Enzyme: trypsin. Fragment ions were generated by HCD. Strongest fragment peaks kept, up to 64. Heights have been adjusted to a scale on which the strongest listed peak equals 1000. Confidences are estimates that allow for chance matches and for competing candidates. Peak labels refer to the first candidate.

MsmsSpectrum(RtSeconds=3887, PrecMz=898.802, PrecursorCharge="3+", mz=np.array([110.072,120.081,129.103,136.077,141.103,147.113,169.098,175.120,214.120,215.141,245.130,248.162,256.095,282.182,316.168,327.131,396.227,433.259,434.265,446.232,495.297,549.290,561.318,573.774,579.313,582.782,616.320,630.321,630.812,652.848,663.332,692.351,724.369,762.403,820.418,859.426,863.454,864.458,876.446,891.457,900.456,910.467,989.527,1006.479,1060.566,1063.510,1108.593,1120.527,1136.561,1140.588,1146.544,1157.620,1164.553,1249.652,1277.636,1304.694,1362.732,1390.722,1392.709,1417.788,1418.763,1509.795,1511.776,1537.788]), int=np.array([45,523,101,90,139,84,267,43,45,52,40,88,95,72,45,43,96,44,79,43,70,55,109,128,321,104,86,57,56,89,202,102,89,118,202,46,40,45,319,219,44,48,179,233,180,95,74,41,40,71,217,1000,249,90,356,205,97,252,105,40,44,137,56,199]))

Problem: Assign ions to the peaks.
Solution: 147.11 is y1 +K; 248.16 is y2 +T; 434.27 is y4 +SV; 549.29 is y5 +D; 663.33 is y6 +N; 762.40 is y7 +V; 876.45 is y8 +N; 989.53 is y9 +I; 1060.57 is y10 +A; 1157.62 is y11 +P; 579.31 is y11^2+; 1304.69 is y12 +F; 652.85 is y12^2+; 1417.79 is y13 +L; 433.26 is b3 +RLY; 561.32 is b4 +Q; 692.35 is b5 +M; 820.42 is b6 +Q; 891.46 is b7 +A; 446.23 is b7^2+; 1006.48 is b8 +N(+0.98); 1063.51 is b9 +G; 1164.55 is b10 +T; 582.78 is b10^2+; 1277.64 is b11 +L; 1390.72 is b12 +L; 1537.79 is b13 +F; 129.10 is y1-H2O; 859.43 is y8-NH3; 1140.59 is y11-NH3; 1146.54 is b10-H2O; 573.77 is b10-H2O^2+; 630.32 is b11-H2O^2+; 630.81 is b11-NH3^2+; 863.45 is a7; 1136.56 is a10; 1362.73 is a12; 1509.80 is a13; 141.10 is PA-CO internal; 169.10 is PA internal; 214.12 is NV internal; 215.14 is TL internal; 245.13 is FP internal; 282.18 is PAI internal; 316.17 is FPA internal; 396.23 is PAIN internal; 495.30 is PAINV internal; 120.08 is immonium F; 136.08 is immonium Y

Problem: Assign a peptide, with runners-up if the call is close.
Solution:
1) RLYQMQAN(+0.98)GTLLFPAINVNDSVTK 99%

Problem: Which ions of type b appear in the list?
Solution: b3, b4, b5, b6, b7, b8, b9, b10, b11, b12 and b13.